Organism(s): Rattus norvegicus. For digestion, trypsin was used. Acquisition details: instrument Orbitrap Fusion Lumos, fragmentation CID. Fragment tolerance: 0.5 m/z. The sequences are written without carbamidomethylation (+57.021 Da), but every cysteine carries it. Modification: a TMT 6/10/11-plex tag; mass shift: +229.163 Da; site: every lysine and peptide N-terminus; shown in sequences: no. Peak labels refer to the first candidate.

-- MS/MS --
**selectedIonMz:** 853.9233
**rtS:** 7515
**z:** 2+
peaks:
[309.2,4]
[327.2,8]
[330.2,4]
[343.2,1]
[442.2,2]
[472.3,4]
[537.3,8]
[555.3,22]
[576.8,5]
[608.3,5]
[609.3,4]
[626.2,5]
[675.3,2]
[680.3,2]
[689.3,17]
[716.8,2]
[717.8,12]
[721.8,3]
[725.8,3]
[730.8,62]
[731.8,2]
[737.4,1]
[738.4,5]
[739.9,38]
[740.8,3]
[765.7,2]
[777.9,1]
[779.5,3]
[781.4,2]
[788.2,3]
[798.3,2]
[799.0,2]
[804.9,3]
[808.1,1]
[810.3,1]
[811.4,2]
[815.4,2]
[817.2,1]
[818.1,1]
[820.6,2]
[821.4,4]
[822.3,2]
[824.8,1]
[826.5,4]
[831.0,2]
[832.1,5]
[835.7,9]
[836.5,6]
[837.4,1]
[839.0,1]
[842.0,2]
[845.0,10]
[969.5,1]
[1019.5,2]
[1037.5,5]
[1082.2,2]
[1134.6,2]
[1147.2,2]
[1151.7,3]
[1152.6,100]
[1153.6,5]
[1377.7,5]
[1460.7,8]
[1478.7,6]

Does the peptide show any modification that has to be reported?
Negative.

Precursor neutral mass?
Using (m/z − 1.00728) × 2, the mass is 1705.832 Da.

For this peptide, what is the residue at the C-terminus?
That is leucine or isoleucine (L/I).

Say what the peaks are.
330.2 [y3 +TPL] | 555.3 [y5 +PQ] | 343.2 [b1 +L] | 472.3 [b2 +E] | 738.4 [b4 +HE] | 1037.5 [b7 +DPS] | 1152.6 [b8 +D] | 1377.7 [b10 +PQ] | 689.3 [b10++] | 1478.7 [b11 +T] | 739.9 [b11++] | 537.3 [y5-H2O] | 836.5 [y8-H2O] | 1019.5 [b7-H2O] | 1134.6 [b8-H2O] | 1460.7 [b11-H2O] | 730.8 [b11-H2O++] | 845.0 [p-H2O++] | 1153.6 [b8 isotope]

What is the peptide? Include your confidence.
{"LEHEDPSDPQTPL": "very strong, 99%"}

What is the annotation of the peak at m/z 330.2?
Assignment for m/z 330.2: y3, i.e. the last 3 residues (TPL), charge 1+.

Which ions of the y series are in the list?
y3 and y5.